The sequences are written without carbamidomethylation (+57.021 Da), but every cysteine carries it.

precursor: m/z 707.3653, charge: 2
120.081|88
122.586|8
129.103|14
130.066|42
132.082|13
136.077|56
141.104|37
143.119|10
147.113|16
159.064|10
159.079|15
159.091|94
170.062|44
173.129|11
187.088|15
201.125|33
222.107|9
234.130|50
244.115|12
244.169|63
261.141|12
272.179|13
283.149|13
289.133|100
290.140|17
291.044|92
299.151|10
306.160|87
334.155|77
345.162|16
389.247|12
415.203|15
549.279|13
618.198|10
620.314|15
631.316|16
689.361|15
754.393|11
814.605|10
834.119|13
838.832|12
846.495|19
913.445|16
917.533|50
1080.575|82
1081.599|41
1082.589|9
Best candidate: WFYALLACLEK - confident
Mods: only the fixed ones | Elemental formula: C69H100N14O16S | Share of listed intensity explained: 44% | Bonds covered: 7 of 10 | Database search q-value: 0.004 | Protein's organism: Mus musculus | Neutral mass: 1412.716 Da | Order not shown by the fragments: W1-F2, L9-E10
Peak identities: 147.113 y_1 | 389.247 y_3 | 549.279 y_4 | 620.314 y_5 | 846.495 y_7 | 917.533 y_8 | 1080.575 y_9 | 334.155 b_2 | 129.103 y_1-H2O | 306.160 a_2 | 345.162 LAC internal | 120.081 imm(F) | 136.077 imm(Y) | 159.091 imm(W)

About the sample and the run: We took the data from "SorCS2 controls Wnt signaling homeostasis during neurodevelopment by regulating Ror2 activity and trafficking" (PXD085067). Sample origin: Mus musculus. The sample was digested using trypsin.